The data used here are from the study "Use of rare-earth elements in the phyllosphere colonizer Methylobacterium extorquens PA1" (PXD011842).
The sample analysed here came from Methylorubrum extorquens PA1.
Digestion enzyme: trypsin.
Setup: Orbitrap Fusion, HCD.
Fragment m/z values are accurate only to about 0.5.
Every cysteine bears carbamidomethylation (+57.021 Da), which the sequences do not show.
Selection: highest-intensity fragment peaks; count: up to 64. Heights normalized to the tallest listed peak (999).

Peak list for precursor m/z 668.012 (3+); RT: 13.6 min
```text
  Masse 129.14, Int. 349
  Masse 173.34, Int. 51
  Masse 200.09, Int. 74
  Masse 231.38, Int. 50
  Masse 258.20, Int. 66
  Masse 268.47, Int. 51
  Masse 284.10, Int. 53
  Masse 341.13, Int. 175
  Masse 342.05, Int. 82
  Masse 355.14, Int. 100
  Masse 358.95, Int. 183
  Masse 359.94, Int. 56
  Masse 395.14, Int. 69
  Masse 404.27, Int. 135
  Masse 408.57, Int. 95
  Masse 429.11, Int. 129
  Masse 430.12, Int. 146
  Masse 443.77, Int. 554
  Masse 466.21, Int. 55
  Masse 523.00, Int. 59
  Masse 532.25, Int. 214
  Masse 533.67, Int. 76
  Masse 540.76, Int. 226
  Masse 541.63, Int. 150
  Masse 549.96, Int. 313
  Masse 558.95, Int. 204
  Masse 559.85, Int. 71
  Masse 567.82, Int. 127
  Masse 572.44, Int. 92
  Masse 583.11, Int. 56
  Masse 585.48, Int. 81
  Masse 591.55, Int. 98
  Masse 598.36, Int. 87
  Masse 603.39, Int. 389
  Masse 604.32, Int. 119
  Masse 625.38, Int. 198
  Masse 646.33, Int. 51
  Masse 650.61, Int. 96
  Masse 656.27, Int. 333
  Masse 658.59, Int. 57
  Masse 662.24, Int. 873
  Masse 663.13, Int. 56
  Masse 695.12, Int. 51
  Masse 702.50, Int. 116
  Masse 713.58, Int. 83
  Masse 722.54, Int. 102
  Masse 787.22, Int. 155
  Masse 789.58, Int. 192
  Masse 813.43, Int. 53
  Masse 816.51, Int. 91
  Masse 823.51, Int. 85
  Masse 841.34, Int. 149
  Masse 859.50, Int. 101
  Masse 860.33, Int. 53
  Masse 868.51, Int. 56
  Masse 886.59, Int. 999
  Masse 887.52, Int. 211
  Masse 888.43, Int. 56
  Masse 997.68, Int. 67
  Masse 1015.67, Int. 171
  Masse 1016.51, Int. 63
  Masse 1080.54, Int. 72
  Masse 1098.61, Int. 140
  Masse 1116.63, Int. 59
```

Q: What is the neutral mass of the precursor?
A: 2001.014 Da [(m/z − 1.00728) × 3].

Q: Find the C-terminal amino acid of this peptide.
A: Arginine, symbol R.

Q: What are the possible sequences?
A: ETAKEQTAKEPSVAQSAAR - secure

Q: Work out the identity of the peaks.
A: b2 = 231.38, b3-H2O = 284.10, y4 = 404.27, b4 or b8 2+ = 430.12, y9 2+ = 443.77, y5 = 532.25, b10-H2O 2+ = 549.96, b10 2+ = 558.95, y16 3+ = 567.82, y11 2+ = 572.44, y6-H2O or y17-H2O 3+ = 585.48, y17 3+ = 591.55, b11-H2O 2+ = 598.36, y6 = 603.39, y6 M+1 = 604.32, y18 3+ = 625.38, y13 2+ = 658.59, prec-H2O 3+ = 662.24, y7 = 702.50, y14-H2O 2+ = 713.58, y14 2+ = 722.54, y15 2+ = 787.22, y8 = 789.58, b8 = 859.50, b8 M+1 = 860.33, y9-H2O = 868.51, y9 or y17 2+ = 886.59, y10 = 1015.67, y10 M+1 = 1016.51, b10-H2O = 1098.61, b10 = 1116.63

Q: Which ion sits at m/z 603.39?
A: The peak at m/z 603.39 is assigned to y6, which represents the last 6 residues (AQSAAR), charge 1+.